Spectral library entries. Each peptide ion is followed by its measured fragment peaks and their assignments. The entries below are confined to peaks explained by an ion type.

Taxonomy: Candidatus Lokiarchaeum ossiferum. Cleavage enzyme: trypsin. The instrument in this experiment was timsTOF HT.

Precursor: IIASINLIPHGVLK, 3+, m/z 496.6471
991.604=53 "y9+i"
990.604=45 "y9"
876.573=93 "y8"
763.482=181 "y7"
650.403=1000 "y6"
633.382=130 "y6-NH3"
612.367=53 "b6"
595.866=72 "y11(2+)"
504.290=90 "internal-PHGVL"
385.244=68 "b4"
227.175=131 "b2"
Confidence: very high, 99%